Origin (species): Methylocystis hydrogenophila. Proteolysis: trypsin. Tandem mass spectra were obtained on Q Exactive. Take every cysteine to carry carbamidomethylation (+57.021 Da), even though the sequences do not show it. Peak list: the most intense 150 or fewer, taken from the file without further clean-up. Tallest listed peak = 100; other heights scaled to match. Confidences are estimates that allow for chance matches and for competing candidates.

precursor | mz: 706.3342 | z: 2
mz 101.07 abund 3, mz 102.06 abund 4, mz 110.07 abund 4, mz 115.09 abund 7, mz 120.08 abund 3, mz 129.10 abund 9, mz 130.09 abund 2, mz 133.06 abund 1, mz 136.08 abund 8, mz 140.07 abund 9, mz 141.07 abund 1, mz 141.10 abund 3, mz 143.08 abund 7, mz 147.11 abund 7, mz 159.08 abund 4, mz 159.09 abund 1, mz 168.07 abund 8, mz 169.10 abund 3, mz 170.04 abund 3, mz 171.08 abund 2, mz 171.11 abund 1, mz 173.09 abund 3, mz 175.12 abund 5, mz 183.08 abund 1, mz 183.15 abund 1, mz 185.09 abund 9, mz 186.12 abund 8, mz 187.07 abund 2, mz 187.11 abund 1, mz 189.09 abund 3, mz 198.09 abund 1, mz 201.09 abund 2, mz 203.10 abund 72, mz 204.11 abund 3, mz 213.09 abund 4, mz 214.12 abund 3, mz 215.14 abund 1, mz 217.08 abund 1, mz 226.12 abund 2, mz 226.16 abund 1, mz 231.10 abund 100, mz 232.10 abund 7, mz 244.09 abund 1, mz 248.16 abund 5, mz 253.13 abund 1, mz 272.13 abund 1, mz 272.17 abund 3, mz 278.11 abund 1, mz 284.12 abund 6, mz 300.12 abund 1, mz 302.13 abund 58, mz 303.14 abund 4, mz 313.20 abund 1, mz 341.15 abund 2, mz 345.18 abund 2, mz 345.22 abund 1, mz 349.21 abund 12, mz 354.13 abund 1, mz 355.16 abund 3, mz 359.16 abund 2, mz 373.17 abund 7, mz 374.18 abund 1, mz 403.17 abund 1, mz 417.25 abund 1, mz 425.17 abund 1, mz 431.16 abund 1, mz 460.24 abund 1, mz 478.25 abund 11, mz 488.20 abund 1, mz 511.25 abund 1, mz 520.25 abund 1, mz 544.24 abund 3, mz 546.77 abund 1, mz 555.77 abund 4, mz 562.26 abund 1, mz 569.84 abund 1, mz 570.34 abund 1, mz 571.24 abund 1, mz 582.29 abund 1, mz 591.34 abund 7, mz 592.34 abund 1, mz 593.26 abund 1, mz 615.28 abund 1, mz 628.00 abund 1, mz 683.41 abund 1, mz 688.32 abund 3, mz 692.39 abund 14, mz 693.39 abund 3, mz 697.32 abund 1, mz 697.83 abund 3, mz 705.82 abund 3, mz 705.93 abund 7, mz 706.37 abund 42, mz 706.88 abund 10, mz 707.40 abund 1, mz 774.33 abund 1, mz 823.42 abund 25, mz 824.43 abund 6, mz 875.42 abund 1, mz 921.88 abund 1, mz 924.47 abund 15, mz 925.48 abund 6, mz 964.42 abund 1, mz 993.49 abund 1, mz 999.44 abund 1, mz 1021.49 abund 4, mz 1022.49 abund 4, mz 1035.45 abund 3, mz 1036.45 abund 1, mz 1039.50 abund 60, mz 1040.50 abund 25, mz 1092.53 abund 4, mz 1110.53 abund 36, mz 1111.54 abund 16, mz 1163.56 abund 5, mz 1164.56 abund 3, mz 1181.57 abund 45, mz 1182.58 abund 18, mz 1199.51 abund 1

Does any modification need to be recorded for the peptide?
No, nothing to report.

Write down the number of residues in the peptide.
The peptide is 13 residues long.

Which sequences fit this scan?
TEAADTMTLETTK
P(correct): 0.99

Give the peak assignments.
imm(E) 102.06
AA-28 internal 115.09
y1-18 129.10
y1-17 130.09
AA internal 143.08
y1 147.11
AD-28 internal 159.08
EA-28 internal 173.09
EA-18 internal 183.08
AD internal 187.07
DT-28 internal 189.09
EA internal 201.09
a2 203.10
a2 13C 204.11
b2-18 213.09
TL internal 215.14
DT internal 217.08
b2 231.10
b2 13C 232.10
y2 248.16
EAA internal 272.13
b3-18 284.12
b3 302.13
b3 13C 303.14
a4 345.18
y3 349.21
b4-18 355.16
AADT internal 359.16
b4 373.17
b4 13C 374.18
y4-18 460.24
y4 478.25
b5 488.20
y9-18(2+) 511.25
y9(2+) 520.25
y10-18(2+) 546.77
y10(2+) 555.77
b6-18 571.24
y11-18(2+) 582.29
y5 591.34
y6 692.39
y6 13C 693.39
y7 823.42
y7 13C 824.43
y8 924.47
y9-18 1021.49
y9-18 13C 1022.49
y9 1039.50
y9 13C 1040.50
y10-18 1092.53
y10 1110.53
y10 13C 1111.54
y11-18 1163.56
y11-18 13C 1164.56
y11 1181.57
y11 13C 1182.58

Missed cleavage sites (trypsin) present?
No.